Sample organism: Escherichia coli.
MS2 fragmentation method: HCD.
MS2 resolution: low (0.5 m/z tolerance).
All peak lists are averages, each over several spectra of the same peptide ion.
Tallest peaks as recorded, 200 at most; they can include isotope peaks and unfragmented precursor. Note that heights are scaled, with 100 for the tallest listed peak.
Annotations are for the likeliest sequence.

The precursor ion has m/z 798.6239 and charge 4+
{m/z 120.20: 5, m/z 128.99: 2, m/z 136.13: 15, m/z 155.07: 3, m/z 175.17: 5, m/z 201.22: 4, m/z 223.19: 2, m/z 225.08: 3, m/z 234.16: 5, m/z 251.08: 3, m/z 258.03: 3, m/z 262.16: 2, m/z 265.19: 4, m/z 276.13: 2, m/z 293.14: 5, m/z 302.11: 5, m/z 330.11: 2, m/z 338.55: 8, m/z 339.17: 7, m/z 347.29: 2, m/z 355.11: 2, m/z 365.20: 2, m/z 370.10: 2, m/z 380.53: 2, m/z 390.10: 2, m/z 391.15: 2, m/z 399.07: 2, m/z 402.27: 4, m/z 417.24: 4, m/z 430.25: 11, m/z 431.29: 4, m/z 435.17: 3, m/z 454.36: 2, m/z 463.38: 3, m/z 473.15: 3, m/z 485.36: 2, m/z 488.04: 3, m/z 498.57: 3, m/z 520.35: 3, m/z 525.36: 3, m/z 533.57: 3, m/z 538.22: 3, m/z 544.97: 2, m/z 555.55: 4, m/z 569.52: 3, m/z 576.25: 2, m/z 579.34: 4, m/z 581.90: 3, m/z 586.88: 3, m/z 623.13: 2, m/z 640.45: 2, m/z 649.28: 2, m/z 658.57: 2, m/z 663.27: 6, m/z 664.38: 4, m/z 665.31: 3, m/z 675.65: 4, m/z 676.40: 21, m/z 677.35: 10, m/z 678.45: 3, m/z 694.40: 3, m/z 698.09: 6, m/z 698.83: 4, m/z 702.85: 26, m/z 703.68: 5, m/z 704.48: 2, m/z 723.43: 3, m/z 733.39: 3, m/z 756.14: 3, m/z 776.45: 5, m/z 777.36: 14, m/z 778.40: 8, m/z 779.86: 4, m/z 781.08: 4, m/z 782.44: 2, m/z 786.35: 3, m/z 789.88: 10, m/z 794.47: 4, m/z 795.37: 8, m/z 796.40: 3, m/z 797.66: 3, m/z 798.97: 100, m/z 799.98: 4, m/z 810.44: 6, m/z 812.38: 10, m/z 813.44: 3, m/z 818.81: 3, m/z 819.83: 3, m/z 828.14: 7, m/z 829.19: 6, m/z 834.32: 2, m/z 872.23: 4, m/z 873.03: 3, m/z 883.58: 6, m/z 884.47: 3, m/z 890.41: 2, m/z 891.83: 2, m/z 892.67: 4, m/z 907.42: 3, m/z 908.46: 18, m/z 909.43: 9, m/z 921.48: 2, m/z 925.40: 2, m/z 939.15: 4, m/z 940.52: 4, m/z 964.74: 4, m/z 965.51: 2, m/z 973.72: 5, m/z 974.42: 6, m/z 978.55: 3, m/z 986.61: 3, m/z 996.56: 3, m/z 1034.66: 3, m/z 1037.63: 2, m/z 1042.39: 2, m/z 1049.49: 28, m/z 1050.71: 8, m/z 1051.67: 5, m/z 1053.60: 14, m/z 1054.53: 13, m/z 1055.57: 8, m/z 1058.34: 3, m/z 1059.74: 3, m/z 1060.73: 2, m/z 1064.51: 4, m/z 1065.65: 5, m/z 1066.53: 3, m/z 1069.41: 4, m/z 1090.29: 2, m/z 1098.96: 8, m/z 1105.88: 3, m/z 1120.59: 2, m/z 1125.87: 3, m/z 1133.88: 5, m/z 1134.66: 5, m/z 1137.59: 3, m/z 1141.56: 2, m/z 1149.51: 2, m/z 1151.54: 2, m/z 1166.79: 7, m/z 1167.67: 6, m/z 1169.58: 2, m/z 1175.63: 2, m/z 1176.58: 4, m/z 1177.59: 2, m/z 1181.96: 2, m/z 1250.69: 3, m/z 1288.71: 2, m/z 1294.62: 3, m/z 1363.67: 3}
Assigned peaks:
m/z 120.20: imm(F)
m/z 136.13: imm(Y)
m/z 175.17: y1
m/z 579.34: y4
m/z 676.40: y5
m/z 677.35: y5 iso1
m/z 777.36: y6
m/z 778.40: y6 iso1
m/z 795.37: b7-17
m/z 796.40: b7-17 iso1
m/z 812.38: b7
m/z 813.44: b7 iso1
m/z 890.41: y7-18
m/z 891.83: y14^2+
m/z 908.46: y7
m/z 909.43: y7 iso1
m/z 925.40: b8
m/z 973.72: y15^2+
m/z 978.55: b9-18
m/z 996.56: b9
m/z 1151.54: y9-18
m/z 1169.58: y9
Proposed sequence: QPVTEQEIASYYEQNKNNFMTPEQFR
Estimated probability: 0.90
Modified residues: none | Molecular formula: C140H207N37O47S | Matched intensity: 20% | Bonds covered: 11 of 25 | From protein: Periplasmic chaperone PpiD (ppiD, P0ADY1) | Location: 207-232 | Residues the ladder does not order: Q1-E7, S10-Y11, E13-N17, N18-F19, E23-F25